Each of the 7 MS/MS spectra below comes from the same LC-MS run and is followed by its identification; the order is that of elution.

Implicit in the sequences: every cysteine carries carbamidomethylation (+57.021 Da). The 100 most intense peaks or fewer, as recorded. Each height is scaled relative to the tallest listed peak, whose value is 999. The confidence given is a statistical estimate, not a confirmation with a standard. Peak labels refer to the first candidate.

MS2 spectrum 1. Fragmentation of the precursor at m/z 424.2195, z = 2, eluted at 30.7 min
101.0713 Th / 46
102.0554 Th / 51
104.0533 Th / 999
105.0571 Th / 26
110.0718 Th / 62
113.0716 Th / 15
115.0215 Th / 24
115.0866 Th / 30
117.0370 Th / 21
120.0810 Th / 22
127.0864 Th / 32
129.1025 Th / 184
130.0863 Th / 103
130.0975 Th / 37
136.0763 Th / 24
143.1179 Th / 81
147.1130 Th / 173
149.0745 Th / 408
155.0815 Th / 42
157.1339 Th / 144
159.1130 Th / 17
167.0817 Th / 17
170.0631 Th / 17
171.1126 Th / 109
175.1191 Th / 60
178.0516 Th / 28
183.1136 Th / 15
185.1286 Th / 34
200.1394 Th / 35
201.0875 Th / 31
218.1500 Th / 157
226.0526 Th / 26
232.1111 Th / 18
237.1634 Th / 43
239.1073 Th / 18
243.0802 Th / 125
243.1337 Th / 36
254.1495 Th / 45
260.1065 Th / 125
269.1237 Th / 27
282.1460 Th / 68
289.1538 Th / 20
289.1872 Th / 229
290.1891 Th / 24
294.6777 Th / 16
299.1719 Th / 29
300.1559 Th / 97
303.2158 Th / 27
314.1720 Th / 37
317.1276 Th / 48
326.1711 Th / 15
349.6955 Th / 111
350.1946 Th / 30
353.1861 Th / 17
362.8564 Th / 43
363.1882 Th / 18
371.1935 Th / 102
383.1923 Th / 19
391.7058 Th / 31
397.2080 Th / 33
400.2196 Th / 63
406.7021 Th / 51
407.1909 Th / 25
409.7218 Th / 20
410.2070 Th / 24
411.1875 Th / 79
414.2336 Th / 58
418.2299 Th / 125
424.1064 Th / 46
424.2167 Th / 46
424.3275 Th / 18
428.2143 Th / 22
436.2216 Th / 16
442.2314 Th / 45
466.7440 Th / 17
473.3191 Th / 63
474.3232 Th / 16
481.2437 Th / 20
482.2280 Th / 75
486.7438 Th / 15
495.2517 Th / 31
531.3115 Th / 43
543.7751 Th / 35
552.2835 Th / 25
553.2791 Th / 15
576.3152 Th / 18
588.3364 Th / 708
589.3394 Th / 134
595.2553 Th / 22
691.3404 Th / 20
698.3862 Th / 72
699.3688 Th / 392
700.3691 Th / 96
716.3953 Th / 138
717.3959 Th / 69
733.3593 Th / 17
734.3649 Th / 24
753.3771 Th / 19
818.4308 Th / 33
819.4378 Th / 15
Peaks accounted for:
- 147.1130: y1
- 218.1500: y2
- 289.1872: y3
- 418.2299: y4
- 531.3115: y5
- 588.3364: y6
- 716.3953: y7
- 260.1065: b2
- 317.1276: b3
- 129.1025: y1-H2O
- 130.0863: y1-NH3
- 200.1394: y2-H2O
- 400.2196: y4-H2O
- 698.3862: y7-H2O
- 699.3688: y7-NH3
- 349.6955: y7-H2O++
- 243.0802: b2-NH3
- 232.1111: a2
- 143.1179: int GL-CO
- 171.1126: int GL
- 201.0875: int EA
- 243.1337: int LE
- 282.1460: int GLE-H2O
- 299.1719: int QGL
- 300.1559: int GLE
- 314.1720: int LEA
- 371.1935: int GLEA
- 428.2143: int QGLE
- 101.0713: immonium Q
- 102.0554: immonium E
- 104.0533: immonium M
- 105.0571: immonium M isotope
- 290.1891: y3 isotope
- 350.1946: y7-H2O++ isotope
- 589.3394: y6 isotope
- 700.3691: y7-NH3 isotope
- 717.3959: y7 isotope
Candidate peptides:
* MQGLEAAK - confident, 99%
Molecular formula: C35H62N10O12S
Share of listed intensity explained: 68%
Bonds covered: 7 of 7

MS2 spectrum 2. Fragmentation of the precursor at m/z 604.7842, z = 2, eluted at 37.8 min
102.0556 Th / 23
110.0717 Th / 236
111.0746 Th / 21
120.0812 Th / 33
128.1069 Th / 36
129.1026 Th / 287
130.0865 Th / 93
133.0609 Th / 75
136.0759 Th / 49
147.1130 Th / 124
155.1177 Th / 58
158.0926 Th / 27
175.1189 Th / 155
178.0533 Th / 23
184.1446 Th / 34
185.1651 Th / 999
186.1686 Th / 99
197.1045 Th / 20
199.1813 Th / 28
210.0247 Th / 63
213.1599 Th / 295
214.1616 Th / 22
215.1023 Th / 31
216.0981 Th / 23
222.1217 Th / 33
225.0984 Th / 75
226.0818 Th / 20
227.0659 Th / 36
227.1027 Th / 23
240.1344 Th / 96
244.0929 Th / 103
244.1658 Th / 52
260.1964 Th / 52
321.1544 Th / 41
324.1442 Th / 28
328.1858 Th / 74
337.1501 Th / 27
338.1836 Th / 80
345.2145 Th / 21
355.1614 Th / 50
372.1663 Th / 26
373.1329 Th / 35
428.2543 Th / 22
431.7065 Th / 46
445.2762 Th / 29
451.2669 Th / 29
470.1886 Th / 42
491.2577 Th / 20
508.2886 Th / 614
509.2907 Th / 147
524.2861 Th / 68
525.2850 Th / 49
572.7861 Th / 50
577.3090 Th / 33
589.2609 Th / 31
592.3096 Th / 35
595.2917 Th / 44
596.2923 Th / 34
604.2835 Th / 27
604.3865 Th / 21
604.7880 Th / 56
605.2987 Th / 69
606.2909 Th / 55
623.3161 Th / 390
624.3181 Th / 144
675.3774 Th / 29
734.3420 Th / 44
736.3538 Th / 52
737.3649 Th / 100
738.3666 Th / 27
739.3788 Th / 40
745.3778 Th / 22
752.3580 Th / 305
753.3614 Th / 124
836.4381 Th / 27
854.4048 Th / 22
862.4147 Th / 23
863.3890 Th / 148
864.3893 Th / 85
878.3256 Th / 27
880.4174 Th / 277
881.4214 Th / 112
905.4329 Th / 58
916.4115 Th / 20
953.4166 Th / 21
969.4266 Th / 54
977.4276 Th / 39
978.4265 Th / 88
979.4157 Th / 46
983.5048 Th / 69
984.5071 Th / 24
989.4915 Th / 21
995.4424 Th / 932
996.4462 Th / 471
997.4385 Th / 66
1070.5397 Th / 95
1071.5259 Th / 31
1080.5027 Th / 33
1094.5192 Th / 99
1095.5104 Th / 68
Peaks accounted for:
- 147.1130: y1
- 260.1964: y2
- 445.2762: y4
- 592.3096: y5
- 739.3788: y6
- 854.4048: y7
- 969.4266: y8
- 240.1344: b2
- 355.1614: b3
- 470.1886: b4
- 878.3256: b7
- 129.1026: y1-H2O
- 130.0865: y1-NH3
- 428.2543: y4-NH3
- 675.3774: y6-CH4SO
- 905.4329: y8-CH4SO
- 1080.5027: y9-NH3
- 222.1217: b2-H2O
- 337.1501: b3-H2O
- 572.7861: precursor-CH4SO++
- 120.0812: immonium F
Candidate peptides:
* [Gln->pyro-Glu]-QKDDFM[Oxidation]NAIK - probable, 90%
Molecular formula: C52H81N13O18S
Share of listed intensity explained: 13%
Bonds covered: 8 of 9

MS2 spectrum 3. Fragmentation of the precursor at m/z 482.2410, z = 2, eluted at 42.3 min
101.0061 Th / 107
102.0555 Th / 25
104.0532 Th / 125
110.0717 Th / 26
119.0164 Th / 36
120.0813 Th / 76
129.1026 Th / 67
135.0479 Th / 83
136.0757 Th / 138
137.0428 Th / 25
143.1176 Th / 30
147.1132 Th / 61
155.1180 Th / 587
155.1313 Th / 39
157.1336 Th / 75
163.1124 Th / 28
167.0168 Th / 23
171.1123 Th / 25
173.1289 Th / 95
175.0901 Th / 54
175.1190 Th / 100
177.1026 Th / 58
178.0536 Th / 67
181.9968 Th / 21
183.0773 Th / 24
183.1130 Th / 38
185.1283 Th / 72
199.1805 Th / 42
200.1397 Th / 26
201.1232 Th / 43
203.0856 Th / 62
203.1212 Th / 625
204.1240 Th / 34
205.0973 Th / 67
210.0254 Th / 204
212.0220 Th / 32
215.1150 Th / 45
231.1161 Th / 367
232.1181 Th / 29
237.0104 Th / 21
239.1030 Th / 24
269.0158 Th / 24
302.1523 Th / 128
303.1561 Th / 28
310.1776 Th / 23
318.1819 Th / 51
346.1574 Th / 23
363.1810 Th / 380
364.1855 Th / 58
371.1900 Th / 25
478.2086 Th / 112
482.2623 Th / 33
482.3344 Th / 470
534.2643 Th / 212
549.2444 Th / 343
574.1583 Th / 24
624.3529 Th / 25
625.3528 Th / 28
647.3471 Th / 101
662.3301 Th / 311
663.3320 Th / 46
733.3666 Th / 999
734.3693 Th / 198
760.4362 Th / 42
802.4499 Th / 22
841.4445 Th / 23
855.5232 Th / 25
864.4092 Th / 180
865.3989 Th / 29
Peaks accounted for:
- 175.1190: y1
- 363.1810: y3
- 478.2086: y4
- 549.2444: y5
- 662.3301: y6
- 733.3666: y7
- 864.4092: y8
- 231.1161: b2
- 302.1523: b3
- 215.1150: y2-NH3
- 346.1574: y3-NH3
- 203.1212: a2
- 157.1336: int AL-CO
- 175.0901: int MA-CO
- 185.1283: int AL
- 203.0856: int MA
- 371.1900: int ALAD
- 104.0532: immonium M
- 204.1240: a2 isotope
- 232.1181: b2 isotope
- 303.1561: b3 isotope
- 364.1855: y3 isotope
- 663.3320: y6 isotope
- 734.3693: y7 isotope
Candidate peptides:
* VMALADMGR - confident, 99%
Molecular formula: C39H70N12O12S2
Share of listed intensity explained: 57%
Bonds covered: 7 of 8

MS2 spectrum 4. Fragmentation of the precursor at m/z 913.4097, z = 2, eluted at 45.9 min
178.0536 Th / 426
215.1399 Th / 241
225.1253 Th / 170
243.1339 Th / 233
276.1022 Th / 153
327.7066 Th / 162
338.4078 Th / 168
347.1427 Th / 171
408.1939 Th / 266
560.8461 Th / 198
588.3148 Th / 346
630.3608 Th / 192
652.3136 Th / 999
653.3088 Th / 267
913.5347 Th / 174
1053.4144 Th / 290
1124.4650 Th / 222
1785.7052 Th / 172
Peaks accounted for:
- 408.1939: y3
- 652.3136: y5
- 1124.4650: y10
- 243.1339: b2
- 588.3148: y5-CH4SO
- 225.1253: b2-H2O
- 215.1399: a2
- 276.1022: int M[Oxidation]Q
Candidate peptides:
* ELLAM[Oxidation]QAGNDDPFNM[Oxidation]K - probable, 90%
Molecular formula: C76H120N20O28S2
Share of listed intensity explained: 54%
Bonds covered: 4 of 15

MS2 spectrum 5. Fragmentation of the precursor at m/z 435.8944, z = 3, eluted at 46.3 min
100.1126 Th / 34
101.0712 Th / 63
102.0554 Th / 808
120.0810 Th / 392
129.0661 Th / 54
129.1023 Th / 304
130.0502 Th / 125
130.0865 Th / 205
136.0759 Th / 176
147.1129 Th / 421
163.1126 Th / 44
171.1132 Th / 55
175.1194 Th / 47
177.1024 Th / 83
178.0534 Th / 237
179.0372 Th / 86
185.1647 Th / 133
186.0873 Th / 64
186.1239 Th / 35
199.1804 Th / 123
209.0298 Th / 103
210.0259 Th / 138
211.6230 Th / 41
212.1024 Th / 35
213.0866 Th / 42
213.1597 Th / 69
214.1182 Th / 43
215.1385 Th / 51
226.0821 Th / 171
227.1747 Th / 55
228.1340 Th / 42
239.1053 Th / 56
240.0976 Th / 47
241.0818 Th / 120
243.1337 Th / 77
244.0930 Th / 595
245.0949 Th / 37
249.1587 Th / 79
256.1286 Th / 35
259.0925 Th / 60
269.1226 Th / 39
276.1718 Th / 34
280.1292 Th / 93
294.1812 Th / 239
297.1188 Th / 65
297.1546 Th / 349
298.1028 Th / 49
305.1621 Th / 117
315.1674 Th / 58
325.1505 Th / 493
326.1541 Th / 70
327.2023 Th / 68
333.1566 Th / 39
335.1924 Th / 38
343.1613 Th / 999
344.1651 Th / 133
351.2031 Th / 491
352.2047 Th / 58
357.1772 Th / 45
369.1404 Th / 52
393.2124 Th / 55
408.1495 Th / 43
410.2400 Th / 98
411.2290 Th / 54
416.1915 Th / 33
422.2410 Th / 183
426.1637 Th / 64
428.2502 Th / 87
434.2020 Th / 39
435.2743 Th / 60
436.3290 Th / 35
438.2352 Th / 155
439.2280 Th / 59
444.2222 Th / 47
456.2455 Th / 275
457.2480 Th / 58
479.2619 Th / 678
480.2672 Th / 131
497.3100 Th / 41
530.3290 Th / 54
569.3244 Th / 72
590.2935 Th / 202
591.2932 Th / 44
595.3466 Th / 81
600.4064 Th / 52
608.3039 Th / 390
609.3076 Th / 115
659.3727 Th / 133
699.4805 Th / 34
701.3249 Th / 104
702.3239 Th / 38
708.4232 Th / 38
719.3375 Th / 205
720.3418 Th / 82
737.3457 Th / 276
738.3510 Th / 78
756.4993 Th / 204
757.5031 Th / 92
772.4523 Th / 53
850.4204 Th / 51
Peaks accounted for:
- 147.1129: y1
- 294.1812: y2
- 351.2031: y3
- 422.2410: y4
- 211.6230: y4++
- 479.2619: y5
- 608.3039: y6
- 737.3457: y7
- 244.0930: b2
- 343.1613: b3
- 456.2455: b4
- 569.3244: b5
- 129.1023: y1-H2O
- 130.0865: y1-NH3
- 276.1718: y2-H2O
- 590.2935: y6-H2O
- 719.3375: y7-H2O
- 226.0821: b2-H2O
- 325.1505: b3-H2O
- 438.2352: b4-H2O
- 102.0554: a1
- 315.1674: a3
- 428.2502: a4
- 101.0712: int GA-CO
- 129.0661: int GA
- 185.1647: int VL-CO
- 186.0873: int GAG
- 186.1239: int NV-CO
- 199.1804: int LI-CO
- 213.1597: int VL
- 214.1182: int NV
- 215.1385: int IE-CO
- 227.1747: int LI
- 241.0818: int EE-H2O
- 243.1337: int IE
- 259.0925: int EE
- 327.2023: int NVL
- 333.1566: int GAGF
- 120.0810: immonium F
- 245.0949: b2 isotope
- 326.1541: b3-H2O isotope
- 344.1651: b3 isotope
- 352.2047: y3 isotope
- 457.2480: b4 isotope
- 480.2672: y5 isotope
- 591.2932: y6-H2O isotope
- 609.3076: y6 isotope
- 720.3418: y7-H2O isotope
- 738.3510: y7 isotope
Candidate peptides:
* ENVLIEEGAGFK - confident, 99%
Molecular formula: C58H92N14O20
Share of listed intensity explained: 71%
Bonds covered: 10 of 11

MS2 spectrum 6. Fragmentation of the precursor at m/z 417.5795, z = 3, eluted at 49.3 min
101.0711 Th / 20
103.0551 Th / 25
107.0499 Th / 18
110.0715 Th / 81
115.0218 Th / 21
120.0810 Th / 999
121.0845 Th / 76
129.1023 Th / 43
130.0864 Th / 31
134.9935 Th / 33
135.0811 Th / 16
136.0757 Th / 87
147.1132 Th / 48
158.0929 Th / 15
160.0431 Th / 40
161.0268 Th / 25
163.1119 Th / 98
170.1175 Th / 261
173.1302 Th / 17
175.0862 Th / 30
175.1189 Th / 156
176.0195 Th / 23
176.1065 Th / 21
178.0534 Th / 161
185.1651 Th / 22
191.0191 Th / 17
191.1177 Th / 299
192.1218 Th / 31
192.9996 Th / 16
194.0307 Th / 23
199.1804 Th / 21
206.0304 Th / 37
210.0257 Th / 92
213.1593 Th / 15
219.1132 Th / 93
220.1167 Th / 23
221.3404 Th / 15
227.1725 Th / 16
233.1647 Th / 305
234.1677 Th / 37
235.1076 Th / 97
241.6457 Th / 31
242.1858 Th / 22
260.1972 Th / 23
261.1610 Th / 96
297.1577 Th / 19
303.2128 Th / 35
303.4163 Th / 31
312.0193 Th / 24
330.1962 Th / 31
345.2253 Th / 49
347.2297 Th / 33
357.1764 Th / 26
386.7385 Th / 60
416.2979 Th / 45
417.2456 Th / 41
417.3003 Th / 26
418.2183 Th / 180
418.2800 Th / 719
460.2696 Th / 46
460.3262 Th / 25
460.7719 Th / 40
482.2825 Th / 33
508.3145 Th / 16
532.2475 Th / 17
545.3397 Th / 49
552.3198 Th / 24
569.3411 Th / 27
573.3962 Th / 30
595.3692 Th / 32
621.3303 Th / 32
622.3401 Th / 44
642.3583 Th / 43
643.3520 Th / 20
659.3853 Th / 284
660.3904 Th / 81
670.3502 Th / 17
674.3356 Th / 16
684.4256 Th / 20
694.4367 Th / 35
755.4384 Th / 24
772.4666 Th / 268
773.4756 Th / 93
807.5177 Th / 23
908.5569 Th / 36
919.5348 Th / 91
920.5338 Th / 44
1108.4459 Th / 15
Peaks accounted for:
- 175.1189: y1
- 303.2128: y2
- 545.3397: y4
- 659.3853: y5
- 330.1962: y5++
- 772.4666: y6
- 386.7385: y6++
- 919.5348: y7
- 460.2696: y7++
- 219.1132: b2
- 158.0929: y1-NH3
- 642.3583: y5-NH3
- 755.4384: y6-NH3
- 191.1177: a2
- 233.1647: int FL-CO
- 242.1858: int IK
- 261.1610: int FL
- 357.1764: int LNE
- 120.0810: immonium F
- 121.0845: immonium F isotope
- 192.1218: a2 isotope
- 220.1167: b2 isotope
- 234.1677: int FL-CO isotope
- 460.7719: y7++ isotope
- 660.3904: y5 isotope
- 773.4756: y6 isotope
- 920.5338: y7 isotope
Candidate peptides:
* AFLFLNEIKR - confident, 99%
Molecular formula: C60H95N15O14
Share of listed intensity explained: 52%
Bonds covered: 7 of 9

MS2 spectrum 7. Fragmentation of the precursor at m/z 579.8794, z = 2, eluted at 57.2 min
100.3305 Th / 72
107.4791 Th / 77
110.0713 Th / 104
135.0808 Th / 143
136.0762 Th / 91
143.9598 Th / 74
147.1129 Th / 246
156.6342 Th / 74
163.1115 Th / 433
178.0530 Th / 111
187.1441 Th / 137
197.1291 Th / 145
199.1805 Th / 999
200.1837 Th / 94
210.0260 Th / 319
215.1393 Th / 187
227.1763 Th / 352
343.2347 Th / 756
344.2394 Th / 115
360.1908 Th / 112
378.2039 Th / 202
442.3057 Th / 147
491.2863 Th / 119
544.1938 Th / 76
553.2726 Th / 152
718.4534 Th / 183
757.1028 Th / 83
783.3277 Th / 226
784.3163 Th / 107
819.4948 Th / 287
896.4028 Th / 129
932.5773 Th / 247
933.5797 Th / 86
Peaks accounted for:
- 147.1129: y1
- 343.2347: y3
- 442.3057: y4
- 718.4534: y6
- 819.4948: y7
- 932.5773: y8
- 227.1763: b2
- 199.1805: a2
- 187.1441: int LT-CO
- 197.1291: int VP
- 215.1393: int LT
- 360.1908: int LTY-H2O
- 378.2039: int LTY
- 491.2863: int ILTY
- 136.0762: immonium Y
- 200.1837: a2 isotope
- 344.2394: y3 isotope
- 933.5797: y8 isotope
Candidate peptides:
* LILTYLVPVK - confident, 99%
Molecular formula: C58H99N11O13
Share of listed intensity explained: 67%
Bonds covered: 6 of 9

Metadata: Digested with trypsin. Fragmentation by HCD; spectra measured on Q Exactive.